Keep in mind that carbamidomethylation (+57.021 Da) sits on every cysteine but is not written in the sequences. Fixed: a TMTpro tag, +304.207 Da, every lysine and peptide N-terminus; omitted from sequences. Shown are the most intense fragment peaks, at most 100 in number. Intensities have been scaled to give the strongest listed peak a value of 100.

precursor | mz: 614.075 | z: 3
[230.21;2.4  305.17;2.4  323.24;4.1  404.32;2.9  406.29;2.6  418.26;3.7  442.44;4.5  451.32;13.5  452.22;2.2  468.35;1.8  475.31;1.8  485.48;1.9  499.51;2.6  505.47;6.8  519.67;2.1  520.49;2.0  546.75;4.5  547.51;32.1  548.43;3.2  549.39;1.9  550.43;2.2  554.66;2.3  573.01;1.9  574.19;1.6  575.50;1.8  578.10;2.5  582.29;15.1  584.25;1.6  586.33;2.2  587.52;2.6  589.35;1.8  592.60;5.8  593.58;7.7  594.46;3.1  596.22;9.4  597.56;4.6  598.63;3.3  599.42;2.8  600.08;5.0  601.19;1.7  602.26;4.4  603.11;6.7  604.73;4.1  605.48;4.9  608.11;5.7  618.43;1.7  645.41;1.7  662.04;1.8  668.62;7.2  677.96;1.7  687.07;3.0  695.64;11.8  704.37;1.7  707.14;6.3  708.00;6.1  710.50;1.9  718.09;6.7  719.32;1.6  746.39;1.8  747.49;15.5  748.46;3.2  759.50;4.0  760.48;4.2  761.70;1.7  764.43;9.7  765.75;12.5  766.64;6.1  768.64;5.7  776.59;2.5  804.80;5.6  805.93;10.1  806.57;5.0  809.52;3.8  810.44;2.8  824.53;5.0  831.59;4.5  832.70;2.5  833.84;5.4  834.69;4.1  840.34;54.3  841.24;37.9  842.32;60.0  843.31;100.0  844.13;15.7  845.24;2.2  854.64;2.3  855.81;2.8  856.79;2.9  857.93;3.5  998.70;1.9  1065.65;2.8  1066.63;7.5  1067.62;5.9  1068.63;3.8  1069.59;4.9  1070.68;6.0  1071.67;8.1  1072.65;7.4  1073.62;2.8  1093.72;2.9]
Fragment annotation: 451.32 [y1], 1093.72 [y4], 547.51 [y4^2+], 406.29 [b1], 505.47 [b2], 747.49 [b4], 695.64 [b7^2+], 452.22 [y1 isotope], 748.46 [b4 isotope]
Peptide: TVIEPLKK (0.90)
Modifications: only the fixed ones
Chemical formula: C67[13C]21H153N13[15N]6O21
Bonds covered: 4 of 7
Protein match: Bridging integrator 3 (BIN3, Q9NQY0)
Taxon: Homo sapiens
Residues the ladder does not order: I3-E4, P5-K7

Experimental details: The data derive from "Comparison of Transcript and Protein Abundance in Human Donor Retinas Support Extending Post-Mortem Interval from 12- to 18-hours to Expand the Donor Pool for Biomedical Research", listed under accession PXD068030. Biological source: Homo sapiens. Sample details: material: retina (macular punch inferior to fovea); mixed in multiplex: post-mortem interval 12 h and 18 h, 7 donors; fraction: high pH fraction 34% acetonitrile. enzyme=trypsin. Acquisition: CID on Orbitrap Eclipse. Fragment m/z values are accurate only to about 0.5.